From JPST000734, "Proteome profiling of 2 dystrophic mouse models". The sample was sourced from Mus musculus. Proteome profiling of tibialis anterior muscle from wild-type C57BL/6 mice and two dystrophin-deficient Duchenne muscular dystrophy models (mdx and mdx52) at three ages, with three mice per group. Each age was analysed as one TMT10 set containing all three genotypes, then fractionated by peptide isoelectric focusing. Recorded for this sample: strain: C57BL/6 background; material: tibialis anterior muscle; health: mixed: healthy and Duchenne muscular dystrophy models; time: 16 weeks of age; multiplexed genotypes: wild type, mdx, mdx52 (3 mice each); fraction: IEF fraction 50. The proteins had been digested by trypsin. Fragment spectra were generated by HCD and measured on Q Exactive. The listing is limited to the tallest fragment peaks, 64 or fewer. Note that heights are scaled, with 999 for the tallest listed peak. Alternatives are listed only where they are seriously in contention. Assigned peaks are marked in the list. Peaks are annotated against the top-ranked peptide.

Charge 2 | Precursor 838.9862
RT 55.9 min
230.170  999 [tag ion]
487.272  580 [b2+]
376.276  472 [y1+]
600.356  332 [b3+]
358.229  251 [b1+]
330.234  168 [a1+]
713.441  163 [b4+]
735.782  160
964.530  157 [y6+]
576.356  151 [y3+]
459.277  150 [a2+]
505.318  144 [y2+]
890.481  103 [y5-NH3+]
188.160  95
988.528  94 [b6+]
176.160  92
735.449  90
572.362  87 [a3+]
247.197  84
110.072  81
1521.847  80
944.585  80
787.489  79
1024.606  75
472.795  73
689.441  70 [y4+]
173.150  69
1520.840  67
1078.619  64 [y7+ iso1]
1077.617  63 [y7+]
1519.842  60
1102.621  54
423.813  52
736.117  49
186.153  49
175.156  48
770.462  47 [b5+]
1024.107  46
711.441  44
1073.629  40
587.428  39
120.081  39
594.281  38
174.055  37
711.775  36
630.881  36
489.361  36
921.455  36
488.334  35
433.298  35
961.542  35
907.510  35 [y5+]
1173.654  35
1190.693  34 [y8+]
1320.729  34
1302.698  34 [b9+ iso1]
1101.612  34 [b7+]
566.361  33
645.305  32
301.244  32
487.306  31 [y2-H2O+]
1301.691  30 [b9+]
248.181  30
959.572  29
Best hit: (+229.16)-QELLGW(+31.99)LAEK(+229.16) (90%)
Modified residues: a TMT 6/10/11-plex tag on the N-terminus, dioxidation on W6 and a TMT 6/10/11-plex tag on K10
Error: +1.7 ppm
Explained intensity: 66%
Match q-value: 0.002
From protein: Cytoskeleton-associated protein 5 (Ckap5, A2AGT5)
Position in protein: 996-1005
Taxon: Mus musculus
Precursor neutral mass: 1675.958 Da